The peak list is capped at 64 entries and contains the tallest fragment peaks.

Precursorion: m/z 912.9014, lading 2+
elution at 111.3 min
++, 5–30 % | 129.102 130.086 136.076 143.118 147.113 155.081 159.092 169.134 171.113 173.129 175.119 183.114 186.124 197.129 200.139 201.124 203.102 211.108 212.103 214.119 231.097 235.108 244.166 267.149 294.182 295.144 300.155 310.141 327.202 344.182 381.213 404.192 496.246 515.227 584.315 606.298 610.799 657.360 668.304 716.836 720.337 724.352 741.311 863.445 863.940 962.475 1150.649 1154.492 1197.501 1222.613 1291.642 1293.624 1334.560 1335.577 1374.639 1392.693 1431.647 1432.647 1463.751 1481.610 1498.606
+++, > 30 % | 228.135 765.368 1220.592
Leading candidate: LNVDDNDWEDLDYAK
How sure: 99%
Mods: none; Molecular formula: C79H113N19O31; Intensity explained: 22%; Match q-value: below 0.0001; Protein's organism: Mus musculus; Observed mass: 1823.788 Da; Stretches of unproven order: L1-N2, D4-N6, D7-E9, D10-L11, Y13-A14
Identified fragments:
147.113 y1
381.213 y3
496.246 y4
724.352 y6
1154.492 y9
1498.606 y12
228.135 b2
327.202 b3
129.102 y1-18
130.086 y1-17
201.124 y2-17
211.108 b2-17
200.139 a2
136.076 Y immonium
159.092 W immonium

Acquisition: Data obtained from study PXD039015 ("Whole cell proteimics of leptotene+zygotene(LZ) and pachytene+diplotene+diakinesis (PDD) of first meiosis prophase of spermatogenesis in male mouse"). In terms of species, the sample is from Mus musculus. The protein sample was treated with trypsin for digestion. The instrument in this experiment was Q Exactive Plus; ions were fragmented by HCD.